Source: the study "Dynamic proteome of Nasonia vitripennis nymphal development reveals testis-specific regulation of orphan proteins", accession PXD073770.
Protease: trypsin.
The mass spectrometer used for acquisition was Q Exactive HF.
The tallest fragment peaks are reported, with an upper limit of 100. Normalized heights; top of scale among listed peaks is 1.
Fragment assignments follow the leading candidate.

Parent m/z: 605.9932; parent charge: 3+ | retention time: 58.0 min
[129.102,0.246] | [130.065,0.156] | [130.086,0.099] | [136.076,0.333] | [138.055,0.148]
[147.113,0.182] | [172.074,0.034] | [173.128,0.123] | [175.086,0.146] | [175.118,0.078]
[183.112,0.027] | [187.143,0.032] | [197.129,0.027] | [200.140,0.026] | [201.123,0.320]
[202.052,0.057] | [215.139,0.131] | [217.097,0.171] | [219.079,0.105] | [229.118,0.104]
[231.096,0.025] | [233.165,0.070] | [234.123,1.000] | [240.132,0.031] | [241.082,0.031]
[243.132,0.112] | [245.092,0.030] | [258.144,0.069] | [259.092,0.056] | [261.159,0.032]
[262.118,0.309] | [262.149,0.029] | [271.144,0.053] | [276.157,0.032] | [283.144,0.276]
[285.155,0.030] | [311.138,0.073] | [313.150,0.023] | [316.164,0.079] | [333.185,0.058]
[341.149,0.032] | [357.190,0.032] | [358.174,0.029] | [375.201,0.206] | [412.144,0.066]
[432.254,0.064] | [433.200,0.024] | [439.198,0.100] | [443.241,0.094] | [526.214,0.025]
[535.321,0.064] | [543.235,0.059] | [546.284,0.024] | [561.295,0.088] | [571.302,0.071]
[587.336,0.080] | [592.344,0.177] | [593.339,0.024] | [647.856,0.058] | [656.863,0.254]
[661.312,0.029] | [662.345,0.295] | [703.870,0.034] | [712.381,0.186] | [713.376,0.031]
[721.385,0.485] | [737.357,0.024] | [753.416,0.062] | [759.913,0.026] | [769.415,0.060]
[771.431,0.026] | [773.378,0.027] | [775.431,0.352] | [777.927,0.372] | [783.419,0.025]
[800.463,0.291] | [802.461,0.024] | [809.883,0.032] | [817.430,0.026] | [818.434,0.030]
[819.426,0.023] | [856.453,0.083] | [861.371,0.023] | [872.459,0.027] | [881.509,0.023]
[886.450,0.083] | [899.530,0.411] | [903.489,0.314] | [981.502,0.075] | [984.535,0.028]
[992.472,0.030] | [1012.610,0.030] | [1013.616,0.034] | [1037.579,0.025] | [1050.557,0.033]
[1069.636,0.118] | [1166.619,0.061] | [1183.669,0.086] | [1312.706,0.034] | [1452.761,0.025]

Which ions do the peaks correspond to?
ion	m/z
y1 +K	147.113
y2 +E	276.157
y5 +PTL	587.336
y7 +GR	800.463
y8 +V	899.530
y9 +I	1012.610
y10 +G	1069.636
y10++	535.321
y11 +N	1183.669
y11++	592.344
y12 +E	1312.706
y12++	656.863
y13++ +E	721.385
y14++ +L	777.927
b2 +NF	262.118
b3 +L	375.201
y1-H2O	129.102
y1-NH3	130.086
y2-H2O	258.144
y8-H2O	881.509
y12-H2O++	647.856
y13-H2O++	712.381
y14-NH3++	769.415
b2-NH3	245.092
b3-H2O	357.190
b3-NH3	358.174
a2	234.123
internal TL-CO	187.143
internal TL-H2O	197.129
internal TL	215.139
internal EE-CO	231.096
internal FL-CO	233.165
internal EE-H2O	241.082
internal LE	243.132
internal EE	259.092
internal FL	261.159
internal NGI	285.155
y9 isotope	1013.616

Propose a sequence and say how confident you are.
NFLEENGIVGRPTLEK - very strong